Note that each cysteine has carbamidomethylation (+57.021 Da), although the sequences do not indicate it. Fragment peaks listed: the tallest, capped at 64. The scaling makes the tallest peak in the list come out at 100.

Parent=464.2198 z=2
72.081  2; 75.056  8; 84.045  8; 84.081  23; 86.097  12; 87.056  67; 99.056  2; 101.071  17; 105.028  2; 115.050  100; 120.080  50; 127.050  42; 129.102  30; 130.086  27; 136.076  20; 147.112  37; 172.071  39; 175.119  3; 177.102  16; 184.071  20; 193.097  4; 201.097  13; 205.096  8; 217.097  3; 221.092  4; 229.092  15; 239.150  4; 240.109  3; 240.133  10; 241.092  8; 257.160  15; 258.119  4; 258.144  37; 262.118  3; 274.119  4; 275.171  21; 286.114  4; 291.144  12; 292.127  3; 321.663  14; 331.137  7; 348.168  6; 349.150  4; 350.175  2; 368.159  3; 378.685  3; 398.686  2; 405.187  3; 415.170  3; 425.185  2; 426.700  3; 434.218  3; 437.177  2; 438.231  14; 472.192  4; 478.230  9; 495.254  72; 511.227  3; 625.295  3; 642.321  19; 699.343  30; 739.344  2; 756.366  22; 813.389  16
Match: GGGGGFGYQK
ID confidence: 0.99
Mods: none | Monoisotopic mass: 926.4246 Da | Mass error: +0.4 ppm | Matched intensity: 83% | Bonds covered: 8 of 9 | Protein match: ATP-dependent RNA helicase DDX18 (Ddx18, Q8K363) | Taxon: Mus musculus | Order not fixed by the main ion series: none
Identified fragments: 84.045 (Imm-Q-17); 84.081 (Imm-K-17); 87.056 (a2); 101.071 (Imm-Q); 115.050 (b2); 120.080 (Imm-F); 129.102 (y1-18); 130.086 (y1-17); 136.076 (Imm-Y); 147.112 (y1); 172.071 (b3); 177.102 (GF-28 internal); 193.097 (GY-28 internal); 201.097 (a4); 205.096 (GF internal); 221.092 (GY internal); 229.092 (b4); 257.160 (y2-18); 258.119 (a5); 258.144 (y2-17); 262.118 (GGF internal); 275.171 (y2); 286.114 (b5); 292.127 (YQ internal); 321.663 (y5(2+)); 349.150 (GYQ internal); 350.175 (y6(2+)); 368.159 (FGY internal); 378.685 (y7(2+)); 398.686 (y8-17(2+)); 415.170 (b6-18); 438.231 (y3); 472.192 (b7-18); 478.230 (y4-17); 495.254 (y4); 625.295 (y5-17); 642.321 (y5); 699.343 (y6); 739.344 (y7-17); 756.366 (y7); 813.389 (y8)

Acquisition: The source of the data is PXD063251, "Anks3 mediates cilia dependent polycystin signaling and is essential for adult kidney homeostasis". Biological source: Mus musculus. Proteolysis: trypsin. The mass spectrometer was Q Exactive Plus.